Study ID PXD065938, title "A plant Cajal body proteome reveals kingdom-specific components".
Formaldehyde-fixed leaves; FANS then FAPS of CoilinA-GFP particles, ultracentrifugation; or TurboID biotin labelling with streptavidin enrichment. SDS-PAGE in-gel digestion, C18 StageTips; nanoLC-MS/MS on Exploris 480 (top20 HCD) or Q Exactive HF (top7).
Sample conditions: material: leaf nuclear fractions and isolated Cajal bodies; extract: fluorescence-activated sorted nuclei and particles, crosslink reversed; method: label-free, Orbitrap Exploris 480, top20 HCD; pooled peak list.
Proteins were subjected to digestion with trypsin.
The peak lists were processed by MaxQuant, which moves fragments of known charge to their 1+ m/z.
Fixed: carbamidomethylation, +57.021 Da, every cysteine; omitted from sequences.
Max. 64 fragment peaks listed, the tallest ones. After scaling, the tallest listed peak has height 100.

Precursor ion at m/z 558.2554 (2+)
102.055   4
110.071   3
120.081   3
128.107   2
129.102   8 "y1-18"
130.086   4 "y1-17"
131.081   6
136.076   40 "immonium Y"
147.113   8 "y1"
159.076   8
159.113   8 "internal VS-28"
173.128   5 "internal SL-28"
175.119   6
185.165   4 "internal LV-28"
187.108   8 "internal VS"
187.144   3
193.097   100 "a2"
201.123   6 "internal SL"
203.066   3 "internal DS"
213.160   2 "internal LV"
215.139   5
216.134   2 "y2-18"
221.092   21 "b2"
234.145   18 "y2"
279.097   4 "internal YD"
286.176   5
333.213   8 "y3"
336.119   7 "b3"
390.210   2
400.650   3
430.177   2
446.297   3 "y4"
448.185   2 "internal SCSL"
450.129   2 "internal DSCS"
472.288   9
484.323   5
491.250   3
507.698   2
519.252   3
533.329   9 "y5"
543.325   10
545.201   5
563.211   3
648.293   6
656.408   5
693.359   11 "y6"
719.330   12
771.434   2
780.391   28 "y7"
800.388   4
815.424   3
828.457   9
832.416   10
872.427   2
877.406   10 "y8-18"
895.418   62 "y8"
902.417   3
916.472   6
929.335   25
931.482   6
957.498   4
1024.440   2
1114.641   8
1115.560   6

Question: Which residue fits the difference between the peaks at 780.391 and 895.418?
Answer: The step is 115.027; aspartate (D) has residue mass 115.027 and matches it.

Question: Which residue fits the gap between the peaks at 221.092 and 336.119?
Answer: The distance between the peaks is 115.027, which fits the residue mass of aspartate (D), 115.027.

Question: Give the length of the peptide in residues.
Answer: Residue count: 10.

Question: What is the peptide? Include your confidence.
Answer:
  GYDSCSLVSK, 0.99